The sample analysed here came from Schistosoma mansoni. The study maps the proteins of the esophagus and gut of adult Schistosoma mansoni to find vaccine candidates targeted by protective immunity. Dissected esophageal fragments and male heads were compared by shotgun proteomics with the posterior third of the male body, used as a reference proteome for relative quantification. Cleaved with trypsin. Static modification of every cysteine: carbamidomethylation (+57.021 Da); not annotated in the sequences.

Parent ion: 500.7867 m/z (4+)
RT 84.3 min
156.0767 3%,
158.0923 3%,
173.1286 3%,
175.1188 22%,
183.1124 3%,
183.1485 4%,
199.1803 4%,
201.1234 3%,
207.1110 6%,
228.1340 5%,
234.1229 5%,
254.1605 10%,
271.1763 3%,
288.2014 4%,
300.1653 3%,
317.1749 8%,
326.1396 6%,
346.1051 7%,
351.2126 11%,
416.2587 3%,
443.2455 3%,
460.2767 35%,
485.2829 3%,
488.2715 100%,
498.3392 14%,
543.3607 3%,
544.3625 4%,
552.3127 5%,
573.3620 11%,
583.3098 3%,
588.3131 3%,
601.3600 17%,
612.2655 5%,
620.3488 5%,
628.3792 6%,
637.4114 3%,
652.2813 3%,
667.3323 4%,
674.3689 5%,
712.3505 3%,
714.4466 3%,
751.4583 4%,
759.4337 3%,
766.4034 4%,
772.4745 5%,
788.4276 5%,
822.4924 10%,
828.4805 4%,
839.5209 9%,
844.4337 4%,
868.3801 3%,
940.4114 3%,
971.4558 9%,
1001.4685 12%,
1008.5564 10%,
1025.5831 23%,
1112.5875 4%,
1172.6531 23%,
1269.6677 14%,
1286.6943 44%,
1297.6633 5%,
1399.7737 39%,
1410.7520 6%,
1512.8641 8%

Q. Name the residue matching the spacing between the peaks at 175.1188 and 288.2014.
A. A residue mass of 113.0841, that of leucine or isoleucine (L/I), matches the observed gap of 113.0826.

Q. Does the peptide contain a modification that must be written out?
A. Modifications to report: none.

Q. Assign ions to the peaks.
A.
  175.1188 y1 +R
  288.2014 y2 +L
  498.3392 y4 +PL
  839.5209 y7 +ANR
  1025.5831 y9 +GE
  1172.6531 y10 +F
  1286.6943 y11 +N
  1399.7737 y12 +L
  1512.8641 y13 +I
  254.1605 b2 +RP
  351.2126 b3 +P
  488.2715 b4 +H
  601.3600 b5 +I
  201.1234 b5 3+
  714.4466 b6 +L
  828.4805 b7 +N
  158.0923 y1-NH3
  271.1763 y2-NH3
  637.4114 y5-NH3
  751.4583 y6-NH3
  822.4924 y7-NH3
  1008.5564 y9-NH3
  1269.6677 y11-NH3
  460.2767 a4
  573.3620 a5
  228.1340 int. LN

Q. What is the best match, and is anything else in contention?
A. RPPHILNFGEANRPLLR - secure